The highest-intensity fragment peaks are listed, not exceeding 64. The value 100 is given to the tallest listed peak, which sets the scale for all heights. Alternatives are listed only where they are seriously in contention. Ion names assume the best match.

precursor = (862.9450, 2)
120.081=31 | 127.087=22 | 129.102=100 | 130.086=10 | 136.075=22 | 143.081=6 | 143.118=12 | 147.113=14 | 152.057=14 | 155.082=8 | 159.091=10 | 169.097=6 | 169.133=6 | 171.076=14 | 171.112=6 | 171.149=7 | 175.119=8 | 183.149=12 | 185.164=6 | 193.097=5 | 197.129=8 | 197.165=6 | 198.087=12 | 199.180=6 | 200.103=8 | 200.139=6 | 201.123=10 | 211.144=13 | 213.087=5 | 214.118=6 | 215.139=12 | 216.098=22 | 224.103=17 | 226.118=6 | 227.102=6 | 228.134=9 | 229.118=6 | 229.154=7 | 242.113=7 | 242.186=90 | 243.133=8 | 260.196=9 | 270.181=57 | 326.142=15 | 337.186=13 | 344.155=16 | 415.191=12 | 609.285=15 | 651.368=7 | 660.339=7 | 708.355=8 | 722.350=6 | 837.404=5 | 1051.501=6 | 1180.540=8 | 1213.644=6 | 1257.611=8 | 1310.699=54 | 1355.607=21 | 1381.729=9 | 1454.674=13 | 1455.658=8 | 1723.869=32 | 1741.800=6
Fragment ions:
147.11 y1 +K
260.20 y2 +L
651.37 y5 +LYD
1213.64 y10
1310.70 y11 +P
1381.73 y12 +A
216.10 b2 +[Carbamidomethyl]-AS
344.16 b3 +Q
415.19 b4 +A
129.10 y1-H2O
130.09 y1-NH3
242.19 y2-H2O
198.09 b2-H2O
326.14 b3-H2O
120.08 imm F
136.08 imm Y
First choice: [Carbamidomethyl]-ASQAPSSFQLLYDLK
Assignment confidence: favoured, 70%

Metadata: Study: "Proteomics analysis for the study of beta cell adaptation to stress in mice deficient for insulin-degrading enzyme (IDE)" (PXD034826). The sample originates from Mus musculus. Conditions of this sample: strain: NOD; material: pancreatic islets. Protease used: trypsin. The peptides were measured on timsTOF. Multiply charged fragments may be listed at their singly charged m/z, since the data were charge-deconvoluted.